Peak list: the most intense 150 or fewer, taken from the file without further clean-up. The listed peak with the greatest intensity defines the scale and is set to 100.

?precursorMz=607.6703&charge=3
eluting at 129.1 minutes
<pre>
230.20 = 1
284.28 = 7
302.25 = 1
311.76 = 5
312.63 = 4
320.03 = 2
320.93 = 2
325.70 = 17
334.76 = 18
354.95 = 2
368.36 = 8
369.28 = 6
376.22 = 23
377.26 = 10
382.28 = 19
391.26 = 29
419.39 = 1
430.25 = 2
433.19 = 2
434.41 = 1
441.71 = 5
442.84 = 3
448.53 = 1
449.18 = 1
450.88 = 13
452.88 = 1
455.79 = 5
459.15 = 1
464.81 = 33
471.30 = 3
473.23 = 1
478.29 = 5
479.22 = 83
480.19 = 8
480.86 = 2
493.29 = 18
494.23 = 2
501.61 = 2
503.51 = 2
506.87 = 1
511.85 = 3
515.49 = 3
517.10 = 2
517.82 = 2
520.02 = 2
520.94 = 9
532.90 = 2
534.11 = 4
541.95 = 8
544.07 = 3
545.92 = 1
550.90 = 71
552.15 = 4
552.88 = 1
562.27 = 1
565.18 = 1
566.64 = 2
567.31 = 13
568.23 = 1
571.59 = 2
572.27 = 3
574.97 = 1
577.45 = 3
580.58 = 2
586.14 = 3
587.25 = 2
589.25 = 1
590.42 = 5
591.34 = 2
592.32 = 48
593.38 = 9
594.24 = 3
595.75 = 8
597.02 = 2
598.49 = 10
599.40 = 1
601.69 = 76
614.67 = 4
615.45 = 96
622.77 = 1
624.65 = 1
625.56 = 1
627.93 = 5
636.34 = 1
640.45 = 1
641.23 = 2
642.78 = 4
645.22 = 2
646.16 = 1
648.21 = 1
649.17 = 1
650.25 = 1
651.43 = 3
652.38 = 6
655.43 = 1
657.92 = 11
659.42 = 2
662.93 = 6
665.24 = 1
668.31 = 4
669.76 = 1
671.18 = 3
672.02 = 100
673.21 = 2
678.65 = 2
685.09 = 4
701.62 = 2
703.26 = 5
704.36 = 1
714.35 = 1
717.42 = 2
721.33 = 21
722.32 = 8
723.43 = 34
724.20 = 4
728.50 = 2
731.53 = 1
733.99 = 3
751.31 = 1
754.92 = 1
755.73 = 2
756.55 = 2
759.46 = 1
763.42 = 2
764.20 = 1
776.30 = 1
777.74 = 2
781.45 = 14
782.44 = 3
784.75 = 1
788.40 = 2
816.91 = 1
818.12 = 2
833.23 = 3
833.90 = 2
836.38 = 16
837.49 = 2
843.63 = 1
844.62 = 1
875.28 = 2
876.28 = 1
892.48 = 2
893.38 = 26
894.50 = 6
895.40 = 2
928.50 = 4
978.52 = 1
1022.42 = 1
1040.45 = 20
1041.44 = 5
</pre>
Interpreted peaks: b4^2 at 334.76 | y1 at 376.22 | b5^2 at 391.26 | b2 at 430.25 | b6^2 or y10^3 at 464.81 | y2 at 479.22 | y2+i at 480.19 | b7^2 at 493.29 | y7^2 at 520.94 | b8^2 at 550.90 | b3 at 567.31 | b3+i at 568.23 | y8^2 at 577.45 | y3 at 592.32 | y3+i at 593.38 | precursor-18^3 at 601.69 | b9^2 at 615.45 | y9^2 at 627.93 | b4 at 668.31 | b10^2 at 672.02 | y4 at 721.33 | y4+i at 722.32 | b11^2 at 723.43 | b5-18 at 763.42 | b5 at 781.45 | b5+i at 782.44 | y5 at 836.38 | y5+i at 837.49 | y6 at 893.38 | y6+i at 894.50 | b6 at 928.50 | y7 at 1040.45 | y7+i at 1041.44
Interpretation: [+229.1629]-SLHTLFGDELCK[+229.1629]
Reliability: firm
Modifications: a TMT 6/10/11-plex tag on the N-terminus and a TMT 6/10/11-plex tag on K12 | Elemental formula: C76[13C]8H135N17[15N]2O23S | Calculated monoisotopic mass: 1819.9908 Da | Mass error: -0.9 ppm | Protein: Albumin (ALB, P02769) | Neutral mass: 1819.989 Da

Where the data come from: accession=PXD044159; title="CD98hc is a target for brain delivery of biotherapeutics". Sample source (organism): Homo sapiens. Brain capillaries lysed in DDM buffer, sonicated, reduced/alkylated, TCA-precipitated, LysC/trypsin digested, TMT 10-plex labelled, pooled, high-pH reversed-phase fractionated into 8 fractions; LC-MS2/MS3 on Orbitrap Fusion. The protein sample was treated with trypsin for digestion. Fragmentation was carried out by CID, with Orbitrap Fusion as the instrument. Fragments were measured at unit resolution, so match them within 0.5 m/z.